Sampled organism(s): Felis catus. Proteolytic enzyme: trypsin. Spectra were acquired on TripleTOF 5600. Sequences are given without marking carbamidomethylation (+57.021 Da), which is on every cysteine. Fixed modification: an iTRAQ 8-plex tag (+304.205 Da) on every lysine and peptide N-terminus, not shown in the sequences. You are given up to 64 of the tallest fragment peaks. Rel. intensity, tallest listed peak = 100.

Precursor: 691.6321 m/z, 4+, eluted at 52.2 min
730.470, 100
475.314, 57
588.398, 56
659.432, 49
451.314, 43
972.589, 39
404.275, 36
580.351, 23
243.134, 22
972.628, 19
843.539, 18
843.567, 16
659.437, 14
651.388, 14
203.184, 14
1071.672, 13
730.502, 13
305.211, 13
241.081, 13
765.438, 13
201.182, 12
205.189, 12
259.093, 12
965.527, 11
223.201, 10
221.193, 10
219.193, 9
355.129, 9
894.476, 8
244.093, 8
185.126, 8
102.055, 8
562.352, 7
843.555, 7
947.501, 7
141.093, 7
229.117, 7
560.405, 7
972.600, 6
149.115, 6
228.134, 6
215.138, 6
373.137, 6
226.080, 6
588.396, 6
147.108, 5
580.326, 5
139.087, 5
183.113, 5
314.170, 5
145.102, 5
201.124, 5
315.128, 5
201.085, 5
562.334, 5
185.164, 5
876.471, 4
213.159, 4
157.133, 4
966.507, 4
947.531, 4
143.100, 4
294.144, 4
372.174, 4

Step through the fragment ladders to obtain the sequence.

The neutral mass is 2762.499 Da for the 4+ precursor at m/z 691.6321.

In the y series, reading runs from the C-terminus and begins at water plus a proton (19.018):
y1 451.314: +432.296 = K(+304.21)
y2 580.351: +129.037 = E
y3 651.388: +71.037 = A
y4 765.438: +114.050 = N
y5 894.476: +129.038 = E
y6 965.527: +71.051 = A
Gap from the last y ion to MH+: 1797.98 = an unresolved gap

b series (read from the N-terminus; start 1.007, a proton):
b1 404.275: +403.268 = V with the terminal +304.21
b2 475.314: +71.039 = A
b3 588.398: +113.084 = L/I
b4 659.437: +71.039 = A
b5 730.470: +71.033 = A
b6 843.555: +113.085 = L/I
b7 972.600: +129.045 = E
b8 1071.672: +99.072 = V

The complement of y 965.527 lies 727.31 from b 1071.672: an unresolved gap

These steps get as far as VALAALEV[gap 727.31]AENAEK, leaving the gaps open. Mass does not tell L from I, so L stands for either.

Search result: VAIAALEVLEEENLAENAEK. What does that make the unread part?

Gap 727.31 -> LEEENL (727.339)
The whole peptide comes to 2762.516 Da, against 2762.499 measured.

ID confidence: 0.99
Fragment matches:
  730.470 b5+
  475.314 b2+
  588.398 b3+
  451.314 y1+
  404.275 b1+
  580.351 y2+
  243.134 internal LE
  659.437 b4+
  651.388 y3+
  1071.672 b8+
  305.211 whole tag
  765.438 y4+
  965.527 y6+
  894.476 y5+
  244.093 internal EN
  185.126 internal AI
  102.055 imm E
  562.352 y2-H2O+
  843.555 b6+
  947.501 y6-H2O+
  229.117 internal EV
  560.405 a3+
  972.600 b7+
  228.134 internal NL
  215.138 internal LE-CO
  226.080 internal EN-H2O
  314.170 internal ALE
  315.128 internal AEN
  201.085 internal AE
  185.164 internal VL-CO
  876.471 y5-H2O+
  213.159 internal VL
  157.133 internal AI-CO
  372.174 internal LEE